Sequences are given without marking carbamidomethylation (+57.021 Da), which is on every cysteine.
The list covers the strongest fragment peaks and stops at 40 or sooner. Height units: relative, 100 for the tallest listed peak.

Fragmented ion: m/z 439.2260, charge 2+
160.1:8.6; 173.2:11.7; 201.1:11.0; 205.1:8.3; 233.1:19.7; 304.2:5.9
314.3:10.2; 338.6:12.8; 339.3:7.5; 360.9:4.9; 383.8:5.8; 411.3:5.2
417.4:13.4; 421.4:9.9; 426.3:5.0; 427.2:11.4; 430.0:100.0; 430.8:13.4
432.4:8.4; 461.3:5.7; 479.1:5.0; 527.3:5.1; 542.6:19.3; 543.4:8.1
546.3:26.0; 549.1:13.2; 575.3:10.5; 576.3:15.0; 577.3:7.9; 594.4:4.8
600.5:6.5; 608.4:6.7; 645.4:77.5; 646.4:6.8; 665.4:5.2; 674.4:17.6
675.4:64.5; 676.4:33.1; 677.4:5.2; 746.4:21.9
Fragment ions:
mz,ion
417.4,y3 +LER
546.3,y4 +E
645.4,y5 +V
746.4,y6 +T
233.1,b2 +MT
461.3,b4 +VE
205.1,a2
314.3,b3-H2O or y5-H2O++
430.0,precursor-H2O++
646.4,y5 iso1
Potential peptides: {"MTVELER": "99%"}
Modifications: none; Calculated mass: 876.4375 Da; Error: -0.1 ppm; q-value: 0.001; From protein: Mitochondria-eating protein (A0A8W8KU60); Position in protein: 216-222; Neutral mass: 876.437 Da; Order not fixed by the main ion series: L5-R7

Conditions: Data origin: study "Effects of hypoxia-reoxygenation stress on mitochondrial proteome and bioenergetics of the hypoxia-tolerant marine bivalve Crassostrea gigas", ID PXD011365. Taxonomy: Magallana gigas. Experimental condition: material: gill mitochondria; extract: phosphoprotein-enriched mitochondrial proteins. The digesting enzyme was trypsin. Fragment masses are of low resolution, good to about 0.5 m/z.